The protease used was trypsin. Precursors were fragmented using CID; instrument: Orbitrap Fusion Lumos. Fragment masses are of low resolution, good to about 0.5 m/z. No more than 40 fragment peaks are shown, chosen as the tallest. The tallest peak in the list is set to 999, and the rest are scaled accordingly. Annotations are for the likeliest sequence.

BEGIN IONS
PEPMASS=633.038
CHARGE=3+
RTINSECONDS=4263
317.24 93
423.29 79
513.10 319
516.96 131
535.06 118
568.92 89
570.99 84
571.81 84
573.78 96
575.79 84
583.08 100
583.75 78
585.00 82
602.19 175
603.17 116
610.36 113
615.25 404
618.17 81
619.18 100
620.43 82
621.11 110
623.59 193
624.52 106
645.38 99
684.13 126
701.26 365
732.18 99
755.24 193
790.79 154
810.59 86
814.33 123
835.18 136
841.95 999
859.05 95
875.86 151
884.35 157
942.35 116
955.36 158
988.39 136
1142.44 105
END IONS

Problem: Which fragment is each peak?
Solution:
513.10	y4
755.24	y6 +LE
884.35	y7 +E
955.36	y8 +A
602.19	b5
701.26	b6 +V
814.33	b7 +L
942.35	b8 +Q
1142.44	b10 +AE
875.86	b15++
619.18	b11-H2O++

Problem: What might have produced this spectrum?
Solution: RFLNAVLQAELEPIRK (very strong)

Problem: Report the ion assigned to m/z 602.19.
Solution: Identity of m/z 602.19: b5 - the first 5 residues (RFLNA), charge 1+.